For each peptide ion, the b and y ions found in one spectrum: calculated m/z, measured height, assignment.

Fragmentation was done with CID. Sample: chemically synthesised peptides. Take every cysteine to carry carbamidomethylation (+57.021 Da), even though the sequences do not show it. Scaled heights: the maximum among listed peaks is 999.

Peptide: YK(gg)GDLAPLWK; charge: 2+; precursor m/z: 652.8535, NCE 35
333.192/80 <y2>
406.208/230 <b2>
446.276/20 <y3>
463.230/30 <b3>
486.761/10 <b8(2+)>
543.329/440 <y4>
571.322/170 <y9(2+)>
578.257/80 <b4>
579.801/30 <b9(2+)>
614.366/120 <y5>
691.341/60 <b5>
727.450/140 <y6>
762.378/250 <b6>
842.477/70 <y7>
859.431/10 <b7>
899.499/999 <y8>
972.515/100 <b8>
1158.594/70 <b9>

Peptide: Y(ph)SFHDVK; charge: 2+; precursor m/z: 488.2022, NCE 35
147.113/30 <y1>
246.181/470 <y2>
331.069/20 <b2>
361.208/50 <y3>
498.267/40 <y4>
615.196/50 <b4>
645.336/60 <y5>
730.223/999 <b5>
732.367/20 <y6>
829.292/120 <b6>

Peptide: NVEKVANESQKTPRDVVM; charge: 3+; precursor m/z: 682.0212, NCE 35
214.119/50 <b2>
249.127/20 <y2>
343.161/70 <b3>
442.727/10 <b8(2+)>
471.256/30 <b4>
473.263/30 <y8(2+)>
537.292/30 <y9(2+)>
550.273/20 <b10(2+)>
570.325/80 <b5>
580.808/100 <y10(2+)>
614.320/50 <b11(2+)>
619.323/30 <y5>
641.362/70 <b6>
645.330/40 <y11(2+)>
664.844/110 <b12(2+)>
702.351/30 <y12(2+)>
713.370/50 <b13(2+)>
716.376/300 <y6>
737.870/330 <y13(2+)>
755.405/20 <b7>
787.404/500 <y14(2+)>
791.421/30 <b14(2+)>
817.424/230 <y7>
848.934/80 <b15(2+)>
851.451/460 <y15(2+)>
884.447/110 <b8>
898.469/200 <b16(2+)>
915.973/999 <y16(2+)>
945.519/100 <y8>
948.003/549 <b17(2+)>
965.507/20 <y17(2+)>
971.479/30 <b9>
1073.577/20 <y9>
1099.538/40 <b10>
1160.609/10 <y10>
1227.633/20 <b11>

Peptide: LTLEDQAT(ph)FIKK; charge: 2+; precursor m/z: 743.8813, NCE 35
215.139/20 <b2>
275.208/210 <y2>
328.223/80 <b3>
388.292/270 <y3>
394.209/30 <y6(2+)>
457.266/410 <b4>
458.239/130 <y7(2+)>
515.752/240 <y8(2+)>
535.360/629 <y4>
572.293/619 <b5>
580.273/220 <y9(2+)>
636.815/999 <y10(2+)>
687.339/789 <y11(2+)>
700.351/430 <b6>
716.374/859 <y5>
771.388/130 <b7>
787.411/230 <y6>
915.470/280 <y7>
1030.497/470 <y8>
1099.471/30 <b9>
1159.539/160 <y9>
1212.555/110 <b10>
1272.624/170 <y10>
1340.650/100 <b11>

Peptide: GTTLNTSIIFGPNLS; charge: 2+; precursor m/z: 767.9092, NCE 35
333.177/10 <y3>
373.208/40 <b4>
430.230/70 <y4>
487.251/629 <y5>
588.299/120 <b6>
634.320/999 <y6>
675.331/120 <b7>
747.404/979 <y7>
788.415/220 <b8>
860.488/110 <y8>
901.499/509 <b9>
947.520/280 <y9>
1048.567/559 <y10>
1105.589/80 <b11>
1162.610/50 <y11>
1202.642/10 <b12>
1275.694/10 <y12>

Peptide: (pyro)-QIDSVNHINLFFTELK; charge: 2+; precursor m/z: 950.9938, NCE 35
340.150/70 <b3>
389.239/90 <y3>
427.182/80 <b4>
490.287/799 <y4>
502.743/20 <b9(2+)>
506.279/20 <y8(2+)>
526.251/100 <b5>
559.285/180 <b10(2+)>
631.351/60 <y10(2+)>
632.820/170 <b11(2+)>
637.356/450 <y5>
640.294/40 <b6>
688.372/130 <y11(2+)>
706.354/70 <b12(2+)>
737.906/50 <y12(2+)>
756.878/60 <b13(2+)>
777.353/669 <b7>
781.422/959 <y13(2+)>
784.424/470 <y6>
821.399/140 <b14(2+)>
838.936/999 <y14(2+)>
877.941/150 <b15(2+)>
890.437/549 <b8>
895.478/50 <y15(2+)>
897.508/300 <y7>
1004.480/330 <b9>
1011.551/839 <y8>
1117.564/839 <b10>
1124.635/559 <y9>
1261.694/370 <y10>
1264.632/729 <b11>
1375.737/260 <y11>
1411.700/879 <b12>
1474.805/30 <y12>
1512.748/60 <b13>
1641.791/260 <b14>
1754.875/180 <b15>

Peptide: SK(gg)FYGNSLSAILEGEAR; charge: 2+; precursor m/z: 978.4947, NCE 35
330.177/100 <b2>
375.199/30 <y3>
429.738/10 <y8(2+)>
432.220/310 <y4>
473.254/10 <y9(2+)>
477.246/260 <b3>
561.263/320 <y5>
630.333/10 <y12(2+)>
640.309/180 <b4>
674.347/999 <y6>
697.330/80 <b5>
698.367/30 <b12(2+)>
762.888/10 <b13(2+)>
787.431/430 <y7>
791.399/20 <b14(2+)>
811.373/120 <b6>
813.910/50 <y15(2+)>
855.920/10 <b15(2+)>
858.468/360 <y8>
891.439/20 <b16(2+)>
898.405/120 <b7>
934.979/80 <y16(2+)>
945.500/829 <y9>
1011.489/250 <b8>
1058.584/310 <y10>
1098.521/150 <b9>
1145.616/420 <y11>
1169.559/160 <b10>
1259.659/180 <y12>
1282.643/480 <b11>
1316.680/719 <y13>
1395.727/210 <b12>
1479.744/589 <y14>
1524.769/280 <b13>
1581.791/30 <b14>
1626.812/549 <y15>
1710.833/110 <b15>
1781.870/60 <b16>

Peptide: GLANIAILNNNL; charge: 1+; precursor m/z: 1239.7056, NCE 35
469.277/85 <b5>
474.231/85 <y4>
540.314/128 <b6>
587.315/489 <y5>
653.398/659 <b7>
700.399/574 <y6>
766.482/999 <b8>
771.436/489 <y7>
880.525/446 <b9>
884.520/149 <y8>
994.568/744 <b10>
998.563/234 <y9>
1069.600/149 <y10>
1108.611/978 <b11>

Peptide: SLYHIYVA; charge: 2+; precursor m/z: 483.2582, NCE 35
189.123/110 <y2>
201.123/40 <b2>
352.187/30 <y3>
389.200/100 <b6(2+)>
438.734/999 <b7(2+)>
465.271/170 <y4>
501.246/20 <b4>
614.330/40 <b5>
765.393/140 <y6>
777.393/430 <b6>
876.461/480 <b7>

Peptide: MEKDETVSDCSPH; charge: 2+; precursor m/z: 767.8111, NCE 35
253.130/110 <y2>
261.090/20 <b2>
340.162/50 <y3>
389.185/30 <b3>
500.192/370 <y4>
504.212/300 <b4>
516.209/20 <y9(2+)>
518.219/20 <b9(2+)>
573.722/60 <y10(2+)>
598.234/70 <b10(2+)>
615.219/290 <y5>
633.255/200 <b5>
637.770/799 <y11(2+)>
690.276/40 <b12(2+)>
702.251/999 <y6>
734.303/200 <b6>
801.320/260 <y7>
833.371/380 <b7>
902.367/320 <y8>
920.403/140 <b8>
1031.410/210 <y9>
1035.430/300 <b9>
1146.437/400 <y10>
1195.461/310 <b10>
1274.532/40 <y11>
1282.493/150 <b11>
1379.545/30 <b12>
1403.574/20 <y12>

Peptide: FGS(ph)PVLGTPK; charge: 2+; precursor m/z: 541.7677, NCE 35
205.097/140 <b2>
244.166/350 <y2>
258.163/30 <y5(2+)>
307.697/30 <y6(2+)>
345.213/200 <y3>
356.224/150 <y7(2+)>
372.096/589 <b3>
402.235/400 <y4>
439.723/420 <y8(2+)>
468.234/40 <y9(2+)>
469.148/60 <b4>
515.319/679 <y5>
568.217/100 <b5>
614.387/100 <y6>
681.301/150 <b6>
711.440/999 <y7>
738.322/80 <b7>
839.370/40 <b8>
878.438/140 <y8>
935.460/130 <y9>
936.423/80 <b9>

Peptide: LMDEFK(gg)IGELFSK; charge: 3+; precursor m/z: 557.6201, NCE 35
234.145/30 <y2>
245.132/120 <b2>
247.652/20 <y4(2+)>
340.684/20 <y6(2+)>
360.159/50 <b3>
381.213/90 <y3>
397.226/130 <y7(2+)>
439.707/50 <b6(2+)>
489.201/60 <b4>
494.297/120 <y4>
496.250/100 <b7(2+)>
518.295/170 <y8(2+)>
524.760/40 <b8(2+)>
589.282/20 <b9(2+)>
591.830/90 <y9(2+)>
623.340/140 <y5>
636.270/180 <b5>
645.824/20 <b10(2+)>
656.351/100 <y10(2+)>
680.361/869 <y6>
713.864/999 <y11(2+)>
719.358/30 <b11(2+)>
762.874/10 <b12(2+)>
779.385/210 <y12(2+)>
793.445/270 <y7>
878.408/140 <b6>
991.492/20 <b7>

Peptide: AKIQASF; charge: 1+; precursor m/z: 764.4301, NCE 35
253.118/100 <y2>
313.223/300 <b3>
324.155/40 <y3>
441.282/320 <b4>
452.214/370 <y4>
512.319/799 <b5>
565.298/450 <y5>
599.351/999 <b6>
693.393/50 <y6>